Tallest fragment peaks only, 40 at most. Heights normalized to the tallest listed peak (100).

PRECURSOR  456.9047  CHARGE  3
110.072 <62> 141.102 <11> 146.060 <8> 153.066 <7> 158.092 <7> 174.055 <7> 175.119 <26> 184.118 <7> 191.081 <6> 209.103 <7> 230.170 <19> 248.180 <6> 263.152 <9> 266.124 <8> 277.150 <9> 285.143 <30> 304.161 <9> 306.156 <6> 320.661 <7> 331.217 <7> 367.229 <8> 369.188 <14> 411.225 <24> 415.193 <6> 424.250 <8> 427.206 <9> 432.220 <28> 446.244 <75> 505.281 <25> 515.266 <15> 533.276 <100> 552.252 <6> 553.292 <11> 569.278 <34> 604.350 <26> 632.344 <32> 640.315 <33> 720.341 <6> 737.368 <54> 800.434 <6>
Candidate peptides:
#1 [TMT6plex]-TDSVPAHQER - 0.99
Molecular formula: C54[13C]4H94N17[15N]O20
Calculated mass: 1367.6996 Da
Precursor mass error: -5.4 ppm
Intensity explained: 83%
Backbone bonds with an ion: 9 of 9
Organism: Equus caballus
Ion assignments:
m/z 110.072: immonium H
m/z 158.092: y1-17
m/z 175.119: y1
m/z 209.103: int(AH)
m/z 230.170: tag ion
m/z 266.124: int(HQ)
m/z 285.143: y4^2+
m/z 304.161: y2
m/z 306.156: int(PAH)
m/z 320.661: y5^2+
m/z 331.217: b1
m/z 369.188: y6^2+
m/z 415.193: y3-17
m/z 432.220: y3
m/z 446.244: b2
m/z 505.281: a3
m/z 515.266: b3-18
m/z 533.276: b3
m/z 552.252: y4-17
m/z 569.278: y4
m/z 604.350: a4
m/z 632.344: b4
m/z 640.315: y5
m/z 720.341: y6-17
m/z 737.368: y6
m/z 800.434: b6

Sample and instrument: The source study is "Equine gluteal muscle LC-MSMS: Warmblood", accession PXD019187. Organism: Equus caballus. Digested with trypsin. The experiment used Q Exactive HF as its mass spectrometer.